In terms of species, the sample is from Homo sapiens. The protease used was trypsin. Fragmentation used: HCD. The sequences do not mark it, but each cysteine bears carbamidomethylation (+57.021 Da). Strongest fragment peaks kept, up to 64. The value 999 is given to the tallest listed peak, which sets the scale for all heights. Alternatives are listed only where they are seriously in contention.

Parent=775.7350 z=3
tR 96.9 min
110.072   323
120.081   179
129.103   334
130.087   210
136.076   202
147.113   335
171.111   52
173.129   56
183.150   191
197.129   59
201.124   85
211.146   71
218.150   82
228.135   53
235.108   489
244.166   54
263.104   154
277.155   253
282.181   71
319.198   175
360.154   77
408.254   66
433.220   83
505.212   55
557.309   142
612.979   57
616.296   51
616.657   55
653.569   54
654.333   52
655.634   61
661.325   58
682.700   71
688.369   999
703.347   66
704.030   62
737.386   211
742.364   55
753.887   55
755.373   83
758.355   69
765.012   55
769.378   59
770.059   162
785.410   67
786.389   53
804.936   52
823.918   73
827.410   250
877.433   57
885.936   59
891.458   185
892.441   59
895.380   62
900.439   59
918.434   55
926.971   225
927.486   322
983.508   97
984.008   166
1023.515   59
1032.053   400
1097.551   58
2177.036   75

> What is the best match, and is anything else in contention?
DFPIAKGERQSPVDIDTHTAK (firm)

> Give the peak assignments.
[(688.37, "y19^3"), (235.11, "a2"), (1032.05, "y19^2"), (147.11, "y1"), (129.10, "y1-H2O"), (110.07, "imm H"), (827.41, "y15^2"), (926.97, "y17^2"), (737.39, "y20^3"), (130.09, "y1-NH3"), (183.15, "internal-PI-CO"), (891.46, "y16^2"), (120.08, "imm F"), (319.20, "y3"), (984.01, "y18^2+i"), (770.06, "precursor-NH3^3"), (263.10, "b2"), (557.31, "y5"), (983.51, "y18^2"), (201.12, "y2-NH3"), (218.15, "y2"), (360.15, "b3"), (282.18, "internal-PIA"), (211.15, "internal-PI"), (785.41, "y7"), (1023.52, "y19-NH3^2"), (900.44, "y8"), (197.13, "internal-PV"), (654.33, "y6-H2O")]